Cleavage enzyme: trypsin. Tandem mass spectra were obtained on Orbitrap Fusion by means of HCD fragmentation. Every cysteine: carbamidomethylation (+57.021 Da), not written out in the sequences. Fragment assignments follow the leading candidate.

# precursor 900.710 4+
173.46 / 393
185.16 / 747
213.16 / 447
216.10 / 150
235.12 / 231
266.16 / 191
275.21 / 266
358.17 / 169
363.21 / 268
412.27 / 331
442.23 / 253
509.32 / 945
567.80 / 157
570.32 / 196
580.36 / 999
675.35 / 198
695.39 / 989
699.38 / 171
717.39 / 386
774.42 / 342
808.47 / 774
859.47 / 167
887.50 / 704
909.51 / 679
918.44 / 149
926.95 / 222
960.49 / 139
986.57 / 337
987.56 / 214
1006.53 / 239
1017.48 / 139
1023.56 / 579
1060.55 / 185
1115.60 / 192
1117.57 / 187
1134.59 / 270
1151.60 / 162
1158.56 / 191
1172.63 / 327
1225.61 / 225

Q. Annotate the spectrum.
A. 275.21 y2 | 412.27 y3 | 509.32 y4 | 580.36 y5 | 695.39 y6 | 808.47 y7 | 909.51 y8 | 1023.56 y9 | 926.95 y16²⁺ | 213.16 b2 | 442.23 b4 | 570.32 b5 | 717.39 b6 | 774.42 b7 | 887.50 b8 | 986.57 b9 | 1115.60 b10 | 1172.63 b11 | 1006.53 y9-NH3 | 1134.59 y10-NH3 | 567.80 y10-NH3²⁺ | 918.44 y16-NH3²⁺ | 699.38 b6-H2O | 185.16 a2 | 216.10 int TN | 235.12 int PH | 266.16 int HK | 363.21 int PHK

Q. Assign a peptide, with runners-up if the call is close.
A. VLNDKFGIVEGLM[Oxidation]TTIHAYTNDQNTLDAPHKK
Conf.: 0.99